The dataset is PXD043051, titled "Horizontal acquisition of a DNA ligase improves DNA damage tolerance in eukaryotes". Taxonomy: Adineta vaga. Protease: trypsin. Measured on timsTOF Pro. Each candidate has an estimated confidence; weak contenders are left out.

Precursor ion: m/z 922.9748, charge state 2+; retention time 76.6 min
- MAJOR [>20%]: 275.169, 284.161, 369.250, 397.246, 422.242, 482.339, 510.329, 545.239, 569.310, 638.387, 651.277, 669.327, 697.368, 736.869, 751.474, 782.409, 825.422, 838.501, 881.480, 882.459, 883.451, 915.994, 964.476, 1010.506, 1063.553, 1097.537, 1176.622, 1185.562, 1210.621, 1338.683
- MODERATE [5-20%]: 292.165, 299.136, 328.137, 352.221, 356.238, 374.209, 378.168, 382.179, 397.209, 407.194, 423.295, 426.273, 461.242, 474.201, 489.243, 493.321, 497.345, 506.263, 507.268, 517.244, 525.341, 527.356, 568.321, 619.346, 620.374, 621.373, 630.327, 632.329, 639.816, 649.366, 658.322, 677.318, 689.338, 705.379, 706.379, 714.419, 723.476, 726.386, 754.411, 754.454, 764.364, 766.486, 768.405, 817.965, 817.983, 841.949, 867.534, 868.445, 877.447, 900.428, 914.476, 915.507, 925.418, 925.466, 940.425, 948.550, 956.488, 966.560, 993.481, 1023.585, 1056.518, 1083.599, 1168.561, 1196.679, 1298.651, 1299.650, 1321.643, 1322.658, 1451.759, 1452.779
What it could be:
1. YKDVYLVSILNDMSGK 0.50
2. YKDVYLVSLLNDMSGK 0.50
I/L variants: identical fragment masses.
Fragment assignments for the first candidate: 881.480 is b7, 964.476 is y9, 1063.553 is y10, 782.409 is b6, 669.327 is b5, 651.277 is y6, 1176.622 is y11, 764.364 is y7, 506.263 is b4, 407.194 is b3, 877.447 is y8, 914.476 is precursor-NH3^2, 292.165 is b2, 1322.658 is y12-NH3, 754.411 is a6
Likely also present: YYFAIETSYGTTADLK, charge 2, m/z 921.96; its peaks: 474.201 is b3, 545.239 is b4, 658.322 is b5, 705.379 is y7, 868.445 is y8, 1056.518 is y10, 1185.562 is y11, 1298.651 is y12